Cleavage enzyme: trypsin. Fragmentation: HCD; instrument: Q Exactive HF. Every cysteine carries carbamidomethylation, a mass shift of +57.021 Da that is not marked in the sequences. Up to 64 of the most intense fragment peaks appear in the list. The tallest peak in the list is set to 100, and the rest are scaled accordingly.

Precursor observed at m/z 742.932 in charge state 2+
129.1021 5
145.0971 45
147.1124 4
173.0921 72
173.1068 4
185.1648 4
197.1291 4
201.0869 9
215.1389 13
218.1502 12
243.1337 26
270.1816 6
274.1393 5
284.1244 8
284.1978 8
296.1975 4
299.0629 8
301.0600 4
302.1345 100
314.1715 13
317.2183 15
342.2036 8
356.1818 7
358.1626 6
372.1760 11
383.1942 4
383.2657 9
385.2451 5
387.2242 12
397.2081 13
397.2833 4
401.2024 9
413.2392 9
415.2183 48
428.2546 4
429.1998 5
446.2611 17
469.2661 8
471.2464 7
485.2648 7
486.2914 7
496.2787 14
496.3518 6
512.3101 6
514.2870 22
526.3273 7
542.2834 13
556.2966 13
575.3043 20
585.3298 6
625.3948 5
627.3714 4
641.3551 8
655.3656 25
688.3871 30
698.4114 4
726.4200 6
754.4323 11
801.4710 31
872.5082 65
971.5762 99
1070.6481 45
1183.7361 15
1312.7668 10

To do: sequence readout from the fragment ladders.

The precursor ion (m/z 742.932, charge 2+) has a neutral mass of 1483.849 Da.

Reading from the C-terminal end, the y series starts at water plus a proton (19.018):
y1 147.1124: +128.0946 = K
y2 218.1502: +71.0378 = A
y3 317.2183: +99.0681 = V
y4 446.2611: +129.0428 = E
y5 575.3043: +129.0432 = E
y6 688.3871: +113.0828 = L/I
y7 801.4710: +113.0839 = L/I
y8 872.5082: +71.0372 = A
y9 971.5762: +99.0680 = V
y10 1070.6481: +99.0719 = V
y11 1183.7361: +113.0880 = L/I
y12 1312.7668: +129.0307 = E
Delta (MH+ - last y): 172.09 = a mass that would fit A + T

Start at 1.007 (a proton) and follow the b series from the N-terminus:
b2 173.0921: +172.0848 = a mass that would fit A + T
b3 302.1345: +129.0424 = E
b4 415.2183: +113.0838 = L/I
b5 514.2870: +99.0687 = V

What the steps support is <gap 172.0848>ELVVALLEEVAK; they leave the rest open. Read L as L or I.

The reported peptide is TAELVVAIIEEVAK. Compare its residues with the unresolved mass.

TA weighs 172.085, for the gap of 172.0848.
The peptide's calculated mass is 1483.850 Da.

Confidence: near certain, 99%
Identified fragments: y1-H2O at 129.10, a2 at 145.10, y1 at 147.11, b2 at 173.09, internal AE at 201.09, internal EL-CO at 215.14, y2 at 218.15, internal EL at 243.13, internal VVA at 270.18, a3 at 274.14, b3-H2O at 284.12, internal VAI at 284.20, b3 at 302.13, internal AEL at 314.17, y3 at 317.22, internal ELV at 342.20, internal EEV at 358.16, internal IEE at 372.18, internal LVVA at 383.27, a4 at 387.22, b4-H2O at 397.21, internal VAII at 397.28, internal AELV at 413.24, b4 at 415.22, y4-H2O at 428.25, internal EEVA at 429.20, y4 at 446.26, internal IEEV at 471.25, y9++ at 486.29, b5-H2O at 496.28, b5 at 514.29, y5 at 575.30, y6 at 688.39, y7 at 801.47, y8 at 872.51, y9 at 971.58, y10 at 1070.65, y11 at 1183.74, y12 at 1312.77